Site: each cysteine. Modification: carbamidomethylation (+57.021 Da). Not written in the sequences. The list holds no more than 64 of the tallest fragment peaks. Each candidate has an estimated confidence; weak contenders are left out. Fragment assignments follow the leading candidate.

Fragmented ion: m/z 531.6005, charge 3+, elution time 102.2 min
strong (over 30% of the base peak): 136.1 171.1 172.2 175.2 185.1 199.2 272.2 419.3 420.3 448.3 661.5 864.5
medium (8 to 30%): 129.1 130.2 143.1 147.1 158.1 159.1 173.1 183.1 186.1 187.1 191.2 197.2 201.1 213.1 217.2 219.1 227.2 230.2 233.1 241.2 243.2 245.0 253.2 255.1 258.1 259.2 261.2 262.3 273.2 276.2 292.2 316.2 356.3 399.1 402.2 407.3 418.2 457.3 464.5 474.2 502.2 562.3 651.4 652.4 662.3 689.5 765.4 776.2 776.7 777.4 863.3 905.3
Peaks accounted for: 175.2 = y1, 272.2 = y2, 419.3 = y3, 562.3 = y9++, 213.1 = b2, 158.1 = y1-NH3, 255.1 = y2-NH3, 185.1 = a2, 661.5 = y5 or b12++
Candidates:
* VLGEAFAEDEIFPR - firm
Elemental formula: C73H109N17O23
Monoisotopic mass: 1591.7882 Da
Precursor mass error: -5.4 ppm
Explained intensity: 23%
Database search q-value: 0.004
Order not shown by the fragments: V1-L2, G3-A5, F6-I11

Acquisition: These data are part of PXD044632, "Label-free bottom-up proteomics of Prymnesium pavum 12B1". Sample: Prymnesium parvum. Experimental condition: strain: 12B1; material: lyophilized cell pellet; extract: tryptic peptides (urea/SDS lysate). Peptides were generated by digestion with trypsin. Instrument = Orbitrap Fusion; fragmentation = HCD. Expect fragment mass errors of up to 0.5 m/z.